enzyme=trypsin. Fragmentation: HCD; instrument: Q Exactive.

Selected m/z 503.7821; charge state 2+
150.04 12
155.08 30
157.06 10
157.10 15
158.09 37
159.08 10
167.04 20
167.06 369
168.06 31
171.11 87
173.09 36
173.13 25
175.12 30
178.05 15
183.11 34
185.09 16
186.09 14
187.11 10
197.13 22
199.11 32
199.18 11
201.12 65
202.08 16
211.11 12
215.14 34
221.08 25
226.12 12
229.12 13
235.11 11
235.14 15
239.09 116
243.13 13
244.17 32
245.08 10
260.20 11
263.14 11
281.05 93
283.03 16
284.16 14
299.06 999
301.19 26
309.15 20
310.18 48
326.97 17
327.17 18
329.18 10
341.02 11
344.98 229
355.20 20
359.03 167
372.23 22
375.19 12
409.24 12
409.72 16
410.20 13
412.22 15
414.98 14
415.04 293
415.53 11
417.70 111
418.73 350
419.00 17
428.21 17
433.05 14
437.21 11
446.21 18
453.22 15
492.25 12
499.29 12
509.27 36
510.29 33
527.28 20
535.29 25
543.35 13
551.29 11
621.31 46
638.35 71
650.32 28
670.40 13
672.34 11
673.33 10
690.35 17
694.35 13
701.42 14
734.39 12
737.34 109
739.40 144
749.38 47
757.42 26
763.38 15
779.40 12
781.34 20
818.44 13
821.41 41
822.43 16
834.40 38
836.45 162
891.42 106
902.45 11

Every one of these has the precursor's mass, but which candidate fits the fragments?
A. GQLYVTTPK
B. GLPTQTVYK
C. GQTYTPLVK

Answer B: GLPTQTVYK. Number of matched b and y ions: 3 for A, 8 for B and 1 for C.

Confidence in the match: almost certain
Fragment ions:
418.73	y7^2
836.45	y7
739.40	y6
171.11	b2
638.35	y5
310.18	y2
510.29	y4
409.72	y7-H2O^2
818.44	y7-H2O
409.24	y3